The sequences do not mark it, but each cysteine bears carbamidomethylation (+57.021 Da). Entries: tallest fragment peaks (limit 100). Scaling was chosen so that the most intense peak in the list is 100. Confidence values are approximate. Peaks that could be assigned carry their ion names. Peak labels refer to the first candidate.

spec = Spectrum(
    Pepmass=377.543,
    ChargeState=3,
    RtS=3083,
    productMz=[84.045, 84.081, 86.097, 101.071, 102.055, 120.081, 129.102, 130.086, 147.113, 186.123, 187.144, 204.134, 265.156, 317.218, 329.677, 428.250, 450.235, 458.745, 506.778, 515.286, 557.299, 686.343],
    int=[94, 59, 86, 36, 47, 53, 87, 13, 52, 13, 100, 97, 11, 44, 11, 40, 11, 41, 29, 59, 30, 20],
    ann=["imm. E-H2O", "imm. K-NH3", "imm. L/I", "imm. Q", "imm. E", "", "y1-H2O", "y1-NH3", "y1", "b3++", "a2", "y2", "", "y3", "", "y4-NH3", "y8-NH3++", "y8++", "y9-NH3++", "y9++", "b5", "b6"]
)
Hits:
- TLRDAEQLGK (99%)
Modifications: none
Elemental formula: C47H83N15O17
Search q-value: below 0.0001
Source protein: hydroxymethylpyrimidine kinase (thiD, Q88DP2)
Observed mass: 1129.607 Da

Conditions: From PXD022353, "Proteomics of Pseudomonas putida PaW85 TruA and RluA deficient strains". The sample was sourced from Pseudomonas putida KT2440. Recorded for this sample: strain: PaW85 (KT2440 isogenic); material: whole cells; genotype: wild type; medium: M9 glucose + casamino acids; time: mid-log phase. Enzyme used for proteolysis: trypsin. The mass spectrometer was LTQ Orbitrap XL.